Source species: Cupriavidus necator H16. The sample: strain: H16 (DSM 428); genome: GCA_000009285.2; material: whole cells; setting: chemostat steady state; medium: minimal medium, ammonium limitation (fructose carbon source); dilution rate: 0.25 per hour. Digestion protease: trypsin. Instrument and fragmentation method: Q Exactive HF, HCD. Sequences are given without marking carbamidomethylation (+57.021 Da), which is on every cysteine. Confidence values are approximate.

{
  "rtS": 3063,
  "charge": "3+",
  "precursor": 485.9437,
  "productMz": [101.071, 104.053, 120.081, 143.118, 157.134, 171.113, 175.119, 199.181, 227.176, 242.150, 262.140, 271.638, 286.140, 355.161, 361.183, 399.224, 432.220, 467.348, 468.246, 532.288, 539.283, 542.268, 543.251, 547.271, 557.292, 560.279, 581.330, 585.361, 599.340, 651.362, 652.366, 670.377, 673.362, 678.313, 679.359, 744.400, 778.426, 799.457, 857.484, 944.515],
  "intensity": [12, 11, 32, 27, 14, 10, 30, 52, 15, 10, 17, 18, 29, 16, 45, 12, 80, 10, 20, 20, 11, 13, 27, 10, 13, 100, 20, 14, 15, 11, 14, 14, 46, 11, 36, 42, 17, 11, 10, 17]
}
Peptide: IIDGLSLAIQAGER
Reliability: 99%
Mods: none; Elemental formula: C63H110N18O21; Precursor mass error: -0.0 ppm; Share of listed intensity explained: 67%; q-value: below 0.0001; From protein: Probable ATP-binding protein YbiT (H16_A1921, Q0KAE9); Order taken from the database: D3-G4, G12-E13
What each peak is: 560.28 y5, 432.22 y4, 199.18 a2, 673.36 y6, 361.18 y3, 744.40 y7, 175.12 y1, 286.14 internal-IDG, 143.12 internal-GL-28, 543.25 y5-17, 581.33 b6-18, 271.64 y5-18^2+, 944.52 y9, 599.34 b6, 227.18 b2, 542.27 y5-18, 399.22 b4, 101.07 imm Q, 242.15 internal-IQ, 171.11 internal-GL, 857.48 y8